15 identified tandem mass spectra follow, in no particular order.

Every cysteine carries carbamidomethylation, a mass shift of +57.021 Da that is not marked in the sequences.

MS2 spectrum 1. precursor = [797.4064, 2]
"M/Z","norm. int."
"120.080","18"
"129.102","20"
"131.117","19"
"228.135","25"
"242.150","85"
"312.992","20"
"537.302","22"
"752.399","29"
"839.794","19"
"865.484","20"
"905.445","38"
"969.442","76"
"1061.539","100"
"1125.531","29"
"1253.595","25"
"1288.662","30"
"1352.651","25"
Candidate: LQVQGVGTM(ox)NEVFR
Probability correct: 90%
Molecular formula: C68H112N20O22S; Theoretical neutral mass: 1592.7981 Da; Mass error: +0.1 ppm; Intensity explained: 75%; Backbone bonds with an ion: 4 of 13; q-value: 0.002
Explained peaks: {"y10-CH4SO+": 1061.54, "b2+": 242.15, "y8+": 969.44, "y8-CH4SO+": 905.45, "y12-CH4SO+": 1288.66, "y10+": 1125.53, "int. QV": 228.14, "y12+": 1352.65, "y11+": 1253.60, "Imm-F": 120.08}

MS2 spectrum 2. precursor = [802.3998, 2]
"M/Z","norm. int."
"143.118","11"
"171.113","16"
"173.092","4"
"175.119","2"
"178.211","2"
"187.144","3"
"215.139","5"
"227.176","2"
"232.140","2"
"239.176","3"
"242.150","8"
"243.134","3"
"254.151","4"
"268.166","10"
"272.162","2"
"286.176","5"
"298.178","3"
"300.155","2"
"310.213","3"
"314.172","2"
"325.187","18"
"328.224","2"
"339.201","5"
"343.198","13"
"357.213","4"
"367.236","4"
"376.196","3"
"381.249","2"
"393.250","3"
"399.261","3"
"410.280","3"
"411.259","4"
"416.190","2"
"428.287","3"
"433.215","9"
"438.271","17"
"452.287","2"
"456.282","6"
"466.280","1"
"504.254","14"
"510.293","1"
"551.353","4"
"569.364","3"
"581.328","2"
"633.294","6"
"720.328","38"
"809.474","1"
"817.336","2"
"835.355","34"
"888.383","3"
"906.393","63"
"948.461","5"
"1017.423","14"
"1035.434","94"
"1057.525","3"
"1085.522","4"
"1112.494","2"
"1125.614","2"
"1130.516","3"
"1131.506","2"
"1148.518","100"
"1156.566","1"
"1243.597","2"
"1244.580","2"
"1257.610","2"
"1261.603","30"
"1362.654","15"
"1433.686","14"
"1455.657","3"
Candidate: AVATLLEADSEAGGSGR
Probability correct: 99%
Molecular formula: C65H110N20O27; Theoretical neutral mass: 1602.7849 Da; Mass error: +0.1 ppm; Intensity explained: 90%; Backbone bonds with an ion: 14 of 16; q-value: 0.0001; Organism: Trichoplusia ni
Explained peaks: {"y12+": 1148.52, "y11+": 1035.43, "y10+": 906.39, "y8+": 720.33, "y9+": 835.36, "y13+": 1261.60, "b4-H2O+": 325.19, "b5-H2O+": 438.27, "b2+": 171.11, "y14+": 1362.65, "y6+": 504.25, "y15+": 1433.69, "y11-H2O+": 1017.42, "b4+": 343.20, "a2+": 143.12, "int. ATL-H2O": 268.17, "y5+": 433.22, "b3+": 242.15, "b5+": 456.28, "y7+": 633.29, "int. TL": 215.14, "int. ATL": 286.18, "int. AT": 173.09, "b6-H2O+": 551.35, "int. VAT-H2O": 254.15, "int. TLL-H2O": 310.21, "y4+": 376.20, "y12-H2O+": 1130.52, "int. ATLL": 399.26, "a5+": 428.29, "y10-H2O+": 888.38, "b6+": 569.36, "int. TL-CO": 187.14, "int. LE": 243.13, "y9-H2O+": 817.34, "int. LL": 227.18, "y1+": 175.12, "int. TLL": 328.22, "int. LEA": 314.17, "y2+": 232.14, "y13-NH3+": 1244.58, "y5-NH3+": 416.19, "int. VAT": 272.16, "y13-H2O+": 1243.60}

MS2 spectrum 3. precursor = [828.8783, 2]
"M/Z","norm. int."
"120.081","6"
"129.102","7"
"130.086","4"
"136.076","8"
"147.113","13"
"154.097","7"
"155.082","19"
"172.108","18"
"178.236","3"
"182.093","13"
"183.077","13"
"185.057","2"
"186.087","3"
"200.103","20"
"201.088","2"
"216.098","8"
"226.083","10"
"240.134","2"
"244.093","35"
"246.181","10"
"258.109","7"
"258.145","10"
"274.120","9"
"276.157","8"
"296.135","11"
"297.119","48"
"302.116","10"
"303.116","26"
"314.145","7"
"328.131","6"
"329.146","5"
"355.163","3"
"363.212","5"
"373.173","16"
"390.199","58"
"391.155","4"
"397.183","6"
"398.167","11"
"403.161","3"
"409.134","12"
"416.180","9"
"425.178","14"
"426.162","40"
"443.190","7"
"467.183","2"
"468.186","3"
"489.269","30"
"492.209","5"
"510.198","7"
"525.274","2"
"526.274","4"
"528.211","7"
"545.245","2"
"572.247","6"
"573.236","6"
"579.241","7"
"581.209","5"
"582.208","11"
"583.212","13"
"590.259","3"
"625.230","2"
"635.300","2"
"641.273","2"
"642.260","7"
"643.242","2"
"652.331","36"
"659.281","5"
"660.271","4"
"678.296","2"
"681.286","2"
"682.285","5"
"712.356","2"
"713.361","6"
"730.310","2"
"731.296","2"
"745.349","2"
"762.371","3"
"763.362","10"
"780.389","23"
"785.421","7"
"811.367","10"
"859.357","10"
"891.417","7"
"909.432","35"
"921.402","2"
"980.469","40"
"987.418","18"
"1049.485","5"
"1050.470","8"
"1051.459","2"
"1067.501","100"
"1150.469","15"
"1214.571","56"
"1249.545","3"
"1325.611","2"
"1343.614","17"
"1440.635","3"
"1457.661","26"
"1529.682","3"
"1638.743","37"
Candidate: QANEFSAEQYVNEK
Probability correct: 99%
Molecular formula: C71H105N19O27; Theoretical neutral mass: 1655.7427 Da; Mass error: -0.4 ppm; Intensity explained: 73%; Backbone bonds with an ion: 12 of 13; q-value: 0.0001; Organism: Trichoplusia ni
Explained peaks: {"y9+": 1067.50, "y3+": 390.20, "y10+": 1214.57, "b3-NH3+": 297.12, "b4-NH3+": 426.16, "y8+": 980.47, "y5+": 652.33, "int. NE": 244.09, "y7+": 909.43, "y4+": 489.27, "y12+": 1457.66, "y6+": 780.39, "b2+": 200.10, "b9-H2O+": 987.42, "a2+": 172.11, "y11+": 1343.61, "y3-NH3+": 373.17, "b4-H2O+": 425.18, "y1+": 147.11, "b2-NH3+": 183.08, "b2-H2O+": 182.09, "b3-H2O+": 296.14, "b8-H2O+": 859.36, "y2-H2O+": 258.15, "y6-NH3+": 763.36, "int. NE-H2O": 226.08, "int. SAEQ": 416.18, "y9-NH3+": 1050.47, "Imm-Y": 136.08, "int. NE-CO": 216.10, "y2+": 276.16, "y1-H2O+": 129.10, "b3+": 314.15, "y7-H2O+": 891.42, "int. EQ": 258.11, "b4+": 443.19, "b5-NH3+": 573.24, "b5-H2O+": 572.25, "Imm-F": 120.08, "b6-H2O+": 659.28, "int. AEQY": 492.21, "y9-H2O+": 1049.49, "int. AEQ": 329.15, "y1-NH3+": 130.09, "y12-NH3+": 1440.64, "int. AN": 186.09, "b11-H2O+": 1249.55, "b5+": 590.26, "int. AE": 201.09, "y11-H2O+": 1325.61, "b7-NH3+": 731.30, "b7-H2O+": 730.31, "y5-NH3+": 635.30}

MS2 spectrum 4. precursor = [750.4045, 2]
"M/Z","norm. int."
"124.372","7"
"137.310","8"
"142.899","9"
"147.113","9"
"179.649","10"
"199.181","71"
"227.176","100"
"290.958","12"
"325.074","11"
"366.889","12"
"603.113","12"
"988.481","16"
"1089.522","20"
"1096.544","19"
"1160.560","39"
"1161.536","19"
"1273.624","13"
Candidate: LLIATTLM(ox)DYTTK
Probability correct: 90%
Molecular formula: C67H114N14O22S; Theoretical neutral mass: 1498.7953 Da; Mass error: -0.6 ppm; Intensity explained: 69%; Backbone bonds with an ion: 5 of 12; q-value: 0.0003; Organism: Trichoplusia ni
Explained peaks: {"b2+": 227.18, "a2+": 199.18, "y10+": 1160.56, "y9+": 1089.52, "y8+": 988.48, "y11+": 1273.62, "y1+": 147.11}

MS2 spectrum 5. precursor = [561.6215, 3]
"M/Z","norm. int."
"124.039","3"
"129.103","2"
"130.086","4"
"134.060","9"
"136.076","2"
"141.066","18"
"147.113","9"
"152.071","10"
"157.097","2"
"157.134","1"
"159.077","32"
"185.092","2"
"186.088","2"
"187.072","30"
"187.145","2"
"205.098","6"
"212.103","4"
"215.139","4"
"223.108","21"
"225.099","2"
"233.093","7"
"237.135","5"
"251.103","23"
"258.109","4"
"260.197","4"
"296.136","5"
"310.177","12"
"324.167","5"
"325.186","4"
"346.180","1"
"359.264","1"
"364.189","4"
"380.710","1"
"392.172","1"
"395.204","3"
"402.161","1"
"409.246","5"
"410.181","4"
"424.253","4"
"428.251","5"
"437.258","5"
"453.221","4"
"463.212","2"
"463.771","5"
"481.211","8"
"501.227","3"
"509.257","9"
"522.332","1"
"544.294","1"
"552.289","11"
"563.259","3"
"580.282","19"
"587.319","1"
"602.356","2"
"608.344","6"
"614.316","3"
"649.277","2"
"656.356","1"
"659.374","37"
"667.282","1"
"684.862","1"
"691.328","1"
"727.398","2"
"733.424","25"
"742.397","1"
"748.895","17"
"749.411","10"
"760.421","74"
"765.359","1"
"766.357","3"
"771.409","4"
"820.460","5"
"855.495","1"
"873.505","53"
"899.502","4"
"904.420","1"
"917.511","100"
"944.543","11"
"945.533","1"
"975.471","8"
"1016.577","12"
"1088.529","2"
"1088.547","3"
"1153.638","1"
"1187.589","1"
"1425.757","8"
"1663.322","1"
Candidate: GEANASHVPSPNIVYK
Probability correct: 99%
Molecular formula: C74H115N21O24; Theoretical neutral mass: 1681.8424 Da; Mass error: +0.2 ppm; Intensity explained: 42%; Backbone bonds with an ion: 12 of 15; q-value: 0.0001; Organism: Trichoplusia ni
Explained peaks: {"y8+": 917.51, "a2+": 159.08, "b2+": 187.07, "y6+": 733.42, "y14++": 748.90, "y2+": 310.18, "y9+": 1016.58, "y1+": 147.11, "y13+": 1425.76, "int. PSPNIV": 608.34, "y7+": 820.46, "int. SHV": 324.17, "int. ASH": 296.14, "y3+": 409.25, "b3+": 258.11, "int. PNIV": 424.25, "int. NASH": 410.18, "int. PNI": 325.19, "y1-NH3+": 130.09, "y8-H2O+": 899.50, "int. ASHV": 395.20, "b8+": 766.36, "Imm-Y": 136.08, "y1-H2O+": 129.10, "b7-H2O+": 649.28, "b7+": 667.28, "y12++": 656.36, "y10+": 1153.64, "int. PNIVY": 587.32, "y4+": 522.33}

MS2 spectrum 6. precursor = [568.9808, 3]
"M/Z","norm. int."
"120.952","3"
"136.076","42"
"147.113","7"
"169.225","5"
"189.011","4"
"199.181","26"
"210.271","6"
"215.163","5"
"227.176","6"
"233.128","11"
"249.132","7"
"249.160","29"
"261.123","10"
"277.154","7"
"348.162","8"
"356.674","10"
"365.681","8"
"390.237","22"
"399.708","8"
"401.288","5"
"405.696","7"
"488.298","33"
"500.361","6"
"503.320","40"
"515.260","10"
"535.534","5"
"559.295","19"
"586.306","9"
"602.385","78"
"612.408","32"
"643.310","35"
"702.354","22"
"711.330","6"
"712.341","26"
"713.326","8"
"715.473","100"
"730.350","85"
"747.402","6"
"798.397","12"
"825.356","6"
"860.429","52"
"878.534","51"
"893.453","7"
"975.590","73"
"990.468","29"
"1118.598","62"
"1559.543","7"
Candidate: QRETQSPYIVLSGVK
Probability correct: 99%
Molecular formula: C75H125N21O24; Theoretical neutral mass: 1703.9206 Da; Mass error: -0.0 ppm; Intensity explained: 67%; Backbone bonds with an ion: 8 of 14; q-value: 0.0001; Organism: Trichoplusia ni
Explained peaks: {"y7+": 715.47, "b6+": 730.35, "y6+": 602.39, "y9+": 975.59, "y8+": 878.53, "Imm-Y": 136.08, "y5+": 503.32, "y9++": 488.30, "b8+": 990.47, "int. YI-CO": 249.16, "b6-H2O+": 712.34, "y4+": 390.24, "a6+": 702.35, "int. PY-CO": 233.13, "b6-H2O++": 356.67, "int. PY": 261.12, "b4+": 515.26, "b6++": 365.68, "b6-NH3+": 713.33, "int. YI": 277.15, "y1+": 147.11, "b7-NH3++": 405.70}

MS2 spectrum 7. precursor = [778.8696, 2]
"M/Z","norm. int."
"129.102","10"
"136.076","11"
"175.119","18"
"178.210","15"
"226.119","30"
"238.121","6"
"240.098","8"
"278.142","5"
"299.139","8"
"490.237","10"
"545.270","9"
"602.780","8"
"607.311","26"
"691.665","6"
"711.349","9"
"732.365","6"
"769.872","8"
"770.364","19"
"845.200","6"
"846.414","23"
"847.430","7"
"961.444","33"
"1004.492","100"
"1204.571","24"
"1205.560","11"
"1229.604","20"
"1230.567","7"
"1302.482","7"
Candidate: (pyro)-QQIDKDNELWER
Probability correct: 99%
Molecular formula: C67H101N19O24; Theoretical neutral mass: 1555.7267 Da; Mass error: -1.3 ppm; Intensity explained: 37%; Backbone bonds with an ion: 8 of 11; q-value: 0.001
Explained peaks: {"y7+": 961.44, "y9+": 1204.57, "y6+": 846.41, "prec-NH3++": 770.36, "y1+": 175.12, "y3+": 490.24, "y8++": 545.27, "prec-H2O++": 769.87, "y9++": 602.78, "b2+": 240.10, "y5+": 732.37}

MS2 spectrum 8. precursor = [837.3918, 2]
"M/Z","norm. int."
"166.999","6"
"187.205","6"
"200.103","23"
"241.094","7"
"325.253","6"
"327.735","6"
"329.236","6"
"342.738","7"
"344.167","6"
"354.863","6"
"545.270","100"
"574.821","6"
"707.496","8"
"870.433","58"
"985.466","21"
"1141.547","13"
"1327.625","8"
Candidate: AQFDAGVDPLDPESGR
Probability correct: 90%
Molecular formula: C71H108N20O27; Theoretical neutral mass: 1672.7693 Da; Mass error: -0.1 ppm; Intensity explained: 76%; Backbone bonds with an ion: 6 of 15; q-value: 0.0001; Organism: Trichoplusia ni
Explained peaks: {"y5+": 545.27, "y8+": 870.43, "b2+": 200.10, "y9+": 985.47, "y11+": 1141.55, "y13+": 1327.63}

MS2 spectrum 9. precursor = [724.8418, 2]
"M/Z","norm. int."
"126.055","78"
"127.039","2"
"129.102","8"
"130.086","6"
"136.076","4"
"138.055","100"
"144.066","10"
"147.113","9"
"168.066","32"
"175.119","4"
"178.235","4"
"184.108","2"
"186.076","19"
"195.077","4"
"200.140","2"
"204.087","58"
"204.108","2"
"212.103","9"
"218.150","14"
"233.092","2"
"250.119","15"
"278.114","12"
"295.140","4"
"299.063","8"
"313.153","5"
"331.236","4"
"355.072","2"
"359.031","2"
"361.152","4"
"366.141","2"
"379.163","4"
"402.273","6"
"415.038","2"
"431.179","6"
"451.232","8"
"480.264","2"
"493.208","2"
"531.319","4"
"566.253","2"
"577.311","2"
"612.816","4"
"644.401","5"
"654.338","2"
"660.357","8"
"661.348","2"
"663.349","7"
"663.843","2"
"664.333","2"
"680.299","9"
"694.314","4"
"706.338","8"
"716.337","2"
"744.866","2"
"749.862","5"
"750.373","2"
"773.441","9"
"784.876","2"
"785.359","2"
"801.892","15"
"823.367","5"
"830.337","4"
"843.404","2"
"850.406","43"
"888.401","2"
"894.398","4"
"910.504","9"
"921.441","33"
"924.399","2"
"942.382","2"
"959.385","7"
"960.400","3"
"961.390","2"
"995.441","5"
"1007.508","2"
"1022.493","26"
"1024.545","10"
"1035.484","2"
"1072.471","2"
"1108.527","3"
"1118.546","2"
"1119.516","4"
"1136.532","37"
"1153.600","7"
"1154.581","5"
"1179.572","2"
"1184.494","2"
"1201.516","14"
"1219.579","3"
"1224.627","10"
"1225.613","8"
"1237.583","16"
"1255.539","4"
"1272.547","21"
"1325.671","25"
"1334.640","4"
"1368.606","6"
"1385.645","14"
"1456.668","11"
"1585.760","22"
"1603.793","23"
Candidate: NPTNTAGLNDFER
Probability correct: 99%
Molecular formula: C60H93N19O23; Theoretical neutral mass: 1447.6692 Da; Mass error: -0.1 ppm; Intensity explained: 23%; Backbone bonds with an ion: 10 of 12; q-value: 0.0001; Organism: Spodoptera frugiperda
Explained peaks: {"y7+": 850.41, "y10+": 1136.53, "y8+": 921.44, "y9+": 1022.49, "y11+": 1237.58, "b2+": 212.10, "y5+": 680.30, "y3+": 451.23, "b3+": 313.15, "b2-NH3+": 195.08, "y10-NH3+": 1119.52, "y1+": 175.12, "y12+": 1334.64, "b3-H2O+": 295.14, "y11-H2O+": 1219.58, "a2+": 184.11, "prec-NH3++": 716.34, "y4+": 566.25}

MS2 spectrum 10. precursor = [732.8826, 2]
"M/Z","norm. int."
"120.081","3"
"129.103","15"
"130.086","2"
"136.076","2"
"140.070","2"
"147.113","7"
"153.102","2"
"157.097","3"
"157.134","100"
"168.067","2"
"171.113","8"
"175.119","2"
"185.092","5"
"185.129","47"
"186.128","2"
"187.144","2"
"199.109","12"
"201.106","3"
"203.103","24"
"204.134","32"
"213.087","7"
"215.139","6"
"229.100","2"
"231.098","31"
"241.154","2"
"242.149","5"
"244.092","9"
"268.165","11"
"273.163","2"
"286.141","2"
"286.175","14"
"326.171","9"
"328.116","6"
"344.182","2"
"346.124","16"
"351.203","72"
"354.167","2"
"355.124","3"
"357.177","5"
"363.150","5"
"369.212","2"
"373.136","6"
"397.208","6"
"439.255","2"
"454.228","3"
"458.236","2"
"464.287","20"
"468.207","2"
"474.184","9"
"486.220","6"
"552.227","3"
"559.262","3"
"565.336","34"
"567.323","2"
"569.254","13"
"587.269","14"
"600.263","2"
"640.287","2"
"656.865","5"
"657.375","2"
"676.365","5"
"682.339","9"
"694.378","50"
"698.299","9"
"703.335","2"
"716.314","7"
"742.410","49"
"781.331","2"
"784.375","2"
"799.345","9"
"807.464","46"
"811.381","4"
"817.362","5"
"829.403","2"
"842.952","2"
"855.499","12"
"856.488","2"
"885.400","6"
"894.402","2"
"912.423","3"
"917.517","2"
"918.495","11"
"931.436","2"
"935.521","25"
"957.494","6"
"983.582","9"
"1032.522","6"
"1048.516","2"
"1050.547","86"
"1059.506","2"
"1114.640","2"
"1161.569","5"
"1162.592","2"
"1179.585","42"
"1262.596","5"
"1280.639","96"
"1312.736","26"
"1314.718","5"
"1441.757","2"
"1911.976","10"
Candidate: AITEDQLETIFGK
Probability correct: 99%
Molecular formula: C65H105N15O23; Theoretical neutral mass: 1463.7508 Da; Mass error: -0.1 ppm; Intensity explained: 73%; Backbone bonds with an ion: 11 of 12; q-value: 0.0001; Organism: Trichoplusia ni
Explained peaks: {"a2+": 157.13, "y11+": 1280.64, "y9+": 1050.55, "y3+": 351.20, "y6+": 694.38, "b2+": 185.13, "y7+": 807.46, "y10+": 1179.59, "y5+": 565.34, "y2+": 204.13, "int. TE": 231.10, "y8+": 935.52, "int. TE-CO": 203.10, "y4+": 464.29, "int. TED": 346.12, "y1-H2O+": 129.10, "b3+": 286.18, "y8-NH3+": 918.50, "b3-H2O+": 268.17, "int. TEDQ": 474.18, "int. DQ": 244.09, "int. ITE-H2O": 326.17, "y1+": 147.11, "int. TE-H2O": 213.09, "int. IT": 215.14, "int. TED-H2O": 328.12, "int. EDQL": 486.22, "int. EDQ": 373.14, "b4-H2O+": 397.21, "int. DQL": 357.18, "y6-H2O+": 676.37, "int. QL": 242.15, "Imm-F": 120.08, "int. EDQ-H2O": 355.12, "y1-NH3+": 130.09, "int. IT-CO": 187.14, "int. ITE": 344.18, "y8-H2O+": 917.52}

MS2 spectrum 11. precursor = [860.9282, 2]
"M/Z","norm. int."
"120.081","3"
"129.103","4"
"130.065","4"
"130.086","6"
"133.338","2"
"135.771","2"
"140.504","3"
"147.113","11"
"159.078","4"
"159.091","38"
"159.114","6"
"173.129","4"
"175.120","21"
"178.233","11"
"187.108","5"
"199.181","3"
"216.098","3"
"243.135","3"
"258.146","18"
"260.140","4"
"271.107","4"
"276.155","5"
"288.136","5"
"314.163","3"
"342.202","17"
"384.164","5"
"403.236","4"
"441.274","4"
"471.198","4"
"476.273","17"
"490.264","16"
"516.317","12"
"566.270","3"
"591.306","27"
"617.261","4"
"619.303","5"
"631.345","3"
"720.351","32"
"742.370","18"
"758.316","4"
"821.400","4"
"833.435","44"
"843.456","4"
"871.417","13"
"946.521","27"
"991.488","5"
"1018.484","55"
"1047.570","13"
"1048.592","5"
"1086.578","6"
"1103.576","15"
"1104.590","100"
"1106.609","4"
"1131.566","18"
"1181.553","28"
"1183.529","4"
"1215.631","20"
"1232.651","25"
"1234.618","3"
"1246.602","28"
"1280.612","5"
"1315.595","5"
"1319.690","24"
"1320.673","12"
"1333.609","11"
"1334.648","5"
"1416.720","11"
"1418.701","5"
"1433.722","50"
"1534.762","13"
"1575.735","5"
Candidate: WTNSQGTLLTESLDR
Probability correct: 99%
Molecular formula: C73H117N21O27; Theoretical neutral mass: 1719.8428 Da; Mass error: -0.5 ppm; Intensity explained: 53%; Backbone bonds with an ion: 13 of 14; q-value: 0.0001; Organism: Trichoplusia ni
Explained peaks: {"y10+": 1104.59, "y13+": 1433.72, "y7+": 833.44, "Imm-W": 159.09, "y6+": 720.35, "y8+": 946.52, "y11+": 1232.65, "y12+": 1319.69, "y1+": 175.12, "y11-NH3+": 1215.63, "y4+": 490.26, "y9+": 1047.57, "y14+": 1534.76, "y13-NH3+": 1416.72, "y10-H2O+": 1086.58, "b3-H2O+": 384.16, "b2+": 288.14, "y5+": 619.30, "int. GT": 159.08, "y3+": 403.24, "a2+": 260.14, "b5+": 617.26, "b4-H2O+": 471.20, "b7-NH3+": 758.32, "int. TN": 216.10}

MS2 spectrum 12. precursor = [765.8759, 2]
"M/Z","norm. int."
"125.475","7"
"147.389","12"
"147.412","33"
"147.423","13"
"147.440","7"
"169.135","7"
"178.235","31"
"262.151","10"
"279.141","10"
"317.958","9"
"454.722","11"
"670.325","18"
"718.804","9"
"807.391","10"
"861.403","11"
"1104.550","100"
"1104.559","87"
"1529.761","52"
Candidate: (pyro)-QALMPVTHHAAESR
Probability correct: 90%
Molecular formula: C65H103N21O20S; Theoretical neutral mass: 1529.7409 Da; Mass error: -2.4 ppm; Intensity explained: 34%; Backbone bonds with an ion: 5 of 13; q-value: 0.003; Organism: Trichoplusia ni
Explained peaks: {"y10+": 1104.55, "y6+": 670.33, "y8++": 454.72, "y7+": 807.39, "y2+": 262.15}

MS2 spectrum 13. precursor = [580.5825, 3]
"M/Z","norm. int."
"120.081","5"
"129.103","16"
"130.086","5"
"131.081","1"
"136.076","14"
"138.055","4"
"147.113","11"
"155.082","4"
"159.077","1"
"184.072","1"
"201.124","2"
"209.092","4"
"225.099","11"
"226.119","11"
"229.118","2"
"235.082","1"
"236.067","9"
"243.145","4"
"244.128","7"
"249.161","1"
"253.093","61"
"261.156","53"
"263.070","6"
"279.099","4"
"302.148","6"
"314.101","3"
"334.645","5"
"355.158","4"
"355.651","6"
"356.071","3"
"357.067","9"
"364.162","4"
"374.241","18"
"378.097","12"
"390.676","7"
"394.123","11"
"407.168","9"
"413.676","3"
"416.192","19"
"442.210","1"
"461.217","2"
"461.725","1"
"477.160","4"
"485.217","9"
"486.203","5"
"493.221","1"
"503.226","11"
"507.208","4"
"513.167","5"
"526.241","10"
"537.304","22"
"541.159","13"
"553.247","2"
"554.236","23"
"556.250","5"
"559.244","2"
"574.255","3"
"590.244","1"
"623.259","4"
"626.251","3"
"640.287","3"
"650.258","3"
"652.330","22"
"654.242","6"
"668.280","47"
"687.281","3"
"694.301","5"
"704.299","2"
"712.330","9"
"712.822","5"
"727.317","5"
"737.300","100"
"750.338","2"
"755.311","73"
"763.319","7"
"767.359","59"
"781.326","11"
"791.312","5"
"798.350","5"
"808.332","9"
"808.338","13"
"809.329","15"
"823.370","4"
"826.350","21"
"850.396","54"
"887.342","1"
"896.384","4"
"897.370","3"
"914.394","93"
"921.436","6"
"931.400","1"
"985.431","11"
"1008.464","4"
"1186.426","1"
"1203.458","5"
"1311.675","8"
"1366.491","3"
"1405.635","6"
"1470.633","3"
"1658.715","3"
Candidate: DHPGFNSAM(ox)DDYINK
Probability correct: 99%
Molecular formula: C74H106N20O27S; Theoretical neutral mass: 1738.7257 Da; Mass error: -0.0 ppm; Intensity explained: 81%; Backbone bonds with an ion: 12 of 14; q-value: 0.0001; Organism: Trichoplusia ni
Explained peaks: {"b7-H2O+": 737.30, "y7+": 914.39, "b7+": 755.31, "b2+": 253.09, "y6+": 767.36, "y7-CH4SO+": 850.40, "y2+": 261.16, "b6+": 668.28, "b5+": 554.24, "y5+": 652.33, "y4+": 537.30, "b8+": 826.35, "int. PGFN": 416.19, "y3+": 374.24, "y1-H2O+": 129.10, "b8-NH3+": 809.33, "Imm-Y": 136.08, "b8-H2O+": 808.34, "int. M(ox)DDY": 541.16, "int. M(ox)DD": 378.10, "a2+": 225.10, "y1+": 147.11, "y8+": 985.43, "int. DDY": 394.12, "int. PGFNS": 503.23, "a5+": 526.24, "b4+": 407.17, "y2-NH3+": 244.13, "int. PGF": 302.15, "int. M(ox)D": 263.07, "y8-CH4SO+": 921.44, "Imm-F": 120.08, "y1-NH3+": 130.09, "a8+": 798.35, "b6++": 334.65, "a7+": 727.32, "y7-H2O+": 896.38, "y2-H2O+": 243.15, "y9-CH4SO+": 1008.46, "int. DY": 279.10, "int. DDYI": 507.21, "int. PG": 155.08, "b12+": 1366.49, "a6+": 640.29, "b8++": 413.68, "y13-NH3+": 1470.63, "y7-NH3+": 897.37, "y6-NH3+": 750.34, "y8-CH4SO++": 461.22, "y2++": 131.08, "int. SA": 159.08, "y8++": 493.22, "b2-H2O+": 235.08}

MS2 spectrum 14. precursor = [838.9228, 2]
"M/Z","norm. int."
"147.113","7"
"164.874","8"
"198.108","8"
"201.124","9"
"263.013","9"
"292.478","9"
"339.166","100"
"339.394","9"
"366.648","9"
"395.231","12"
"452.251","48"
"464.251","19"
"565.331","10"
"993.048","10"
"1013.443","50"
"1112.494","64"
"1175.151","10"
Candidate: (pyro)-QVQLLVSDADVESYK
Probability correct: 90%
Molecular formula: C74H117N17O27; Theoretical neutral mass: 1675.8305 Da; Mass error: +0.3 ppm; Intensity explained: 55%; Backbone bonds with an ion: 5 of 14; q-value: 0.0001
Explained peaks: {"b3+": 339.17, "y9+": 1013.44, "b4+": 452.25, "b5+": 565.33, "y1+": 147.11}

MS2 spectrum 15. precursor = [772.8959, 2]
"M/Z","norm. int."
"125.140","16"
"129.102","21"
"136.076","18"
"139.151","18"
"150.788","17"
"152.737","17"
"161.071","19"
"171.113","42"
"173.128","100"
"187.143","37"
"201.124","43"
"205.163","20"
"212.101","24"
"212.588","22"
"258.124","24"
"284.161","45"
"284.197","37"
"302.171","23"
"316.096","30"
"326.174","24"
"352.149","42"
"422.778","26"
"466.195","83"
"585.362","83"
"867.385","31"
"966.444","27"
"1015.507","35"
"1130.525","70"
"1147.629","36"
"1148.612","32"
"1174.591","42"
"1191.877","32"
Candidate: SLTLDDWEPDIIK
Probability correct: 90%
Molecular formula: C70H109N15O24; Theoretical neutral mass: 1543.7770 Da; Mass error: +0.2 ppm; Intensity explained: 37%; Backbone bonds with an ion: 5 of 12; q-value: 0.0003; Organism: Trichoplusia ni
Explained peaks: {"a2+": 173.13, "y5+": 585.36, "y9+": 1130.53, "b3-H2O+": 284.16, "b2+": 201.12, "y8+": 1015.51, "b3+": 302.17, "y1-H2O+": 129.10}

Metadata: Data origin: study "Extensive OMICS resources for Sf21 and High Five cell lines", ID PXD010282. Organisms in this study: Spodoptera frugiperda and Trichoplusia ni. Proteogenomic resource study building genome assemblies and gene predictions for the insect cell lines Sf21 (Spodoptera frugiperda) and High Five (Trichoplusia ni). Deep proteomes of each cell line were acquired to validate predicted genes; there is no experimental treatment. Proteolysis: trypsin. Multiply charged fragments may be listed at their singly charged m/z, since the data were charge-deconvoluted.